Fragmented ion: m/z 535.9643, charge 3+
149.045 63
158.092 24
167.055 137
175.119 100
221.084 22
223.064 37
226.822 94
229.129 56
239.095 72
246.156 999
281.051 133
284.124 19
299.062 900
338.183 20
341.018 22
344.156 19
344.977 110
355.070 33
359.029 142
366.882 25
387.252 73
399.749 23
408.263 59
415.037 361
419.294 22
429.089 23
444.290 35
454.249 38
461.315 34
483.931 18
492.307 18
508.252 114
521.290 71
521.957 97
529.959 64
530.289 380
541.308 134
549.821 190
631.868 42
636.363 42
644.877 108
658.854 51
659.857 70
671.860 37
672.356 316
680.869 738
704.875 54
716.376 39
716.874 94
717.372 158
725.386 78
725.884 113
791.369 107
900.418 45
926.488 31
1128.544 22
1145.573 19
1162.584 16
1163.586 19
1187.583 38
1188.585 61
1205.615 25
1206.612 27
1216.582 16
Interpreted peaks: 175.119 y1 +R | 246.156 y2 +A | 508.252 y4 +FD | 791.369 y7 +PAD | 1145.573 y10 +PTR | 461.315 b1 +(tmtpro)-R | 408.263 b4^2 +PTR | 492.307 b6^2 +PA | 549.821 b7^2 +D | 680.869 b9^2 +FD | 158.092 y1-NH3 | 229.129 y2-NH3 | 344.156 y3-NH3 | 1128.544 y10-NH3 | 399.749 b4-NH3^2 | 541.308 b7-NH3^2 | 671.860 b9-H2O^2 | 672.356 b9-NH3^2 | 529.959 precursor-H2O^3 | 530.289 precursor-NH3^3 | 284.124 int(PAD)
Match: (tmtpro)-RPTRPADFDAR
Confidence: 99%
Mods: a TMTpro tag on the N-terminus
Molecular formula: C63[13C]7H113N21[15N]2O20
Calculated mass: 1604.8708 Da
Precursor mass error: +0.2 ppm
Share of listed intensity explained: 49%
Order not shown by the fragments: P2-R4, P5-A6, F8-D9

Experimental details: The proteins had been digested by trypsin. Acquisition was done on Orbitrap Fusion Lumos.